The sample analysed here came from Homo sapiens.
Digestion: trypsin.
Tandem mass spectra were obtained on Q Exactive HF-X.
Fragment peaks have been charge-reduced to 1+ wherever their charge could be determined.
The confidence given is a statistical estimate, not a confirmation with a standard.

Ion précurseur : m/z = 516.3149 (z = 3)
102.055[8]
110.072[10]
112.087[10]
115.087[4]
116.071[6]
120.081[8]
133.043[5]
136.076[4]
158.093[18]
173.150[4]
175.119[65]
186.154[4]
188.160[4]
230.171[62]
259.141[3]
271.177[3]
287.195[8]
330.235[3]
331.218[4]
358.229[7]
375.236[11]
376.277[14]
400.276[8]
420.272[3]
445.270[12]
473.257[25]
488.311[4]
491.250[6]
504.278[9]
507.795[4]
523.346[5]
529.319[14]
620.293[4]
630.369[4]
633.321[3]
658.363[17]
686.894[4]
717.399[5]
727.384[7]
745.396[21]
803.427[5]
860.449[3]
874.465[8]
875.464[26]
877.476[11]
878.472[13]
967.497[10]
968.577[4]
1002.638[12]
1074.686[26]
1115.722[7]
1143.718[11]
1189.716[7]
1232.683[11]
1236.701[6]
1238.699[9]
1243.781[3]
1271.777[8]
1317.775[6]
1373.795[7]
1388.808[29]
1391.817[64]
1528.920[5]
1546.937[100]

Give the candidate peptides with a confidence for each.
1. [+229.1629]-QDLSK[+229.1629]LQTR | secure

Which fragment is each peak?
112.09 is Imm-R-NH3, 158.09 is y1-NH3, 175.12 is y1, 230.17 is intact tag, 259.14 is y2-NH3, 330.24 is a1, 358.23 is b1, 473.26 is b2, 1074.69 is y7, 1115.72 is a6, 1143.72 is b6, 1189.72 is y8, 1243.78 is a7, 1271.78 is b7, 1546.94 is p

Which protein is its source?
Ribosome production factor 2 homolog (RPF2, Q9H7B2), residues 271 to 279.

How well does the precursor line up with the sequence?
The mass error is -1.0 ppm, as the calculated m/z is 516.3154.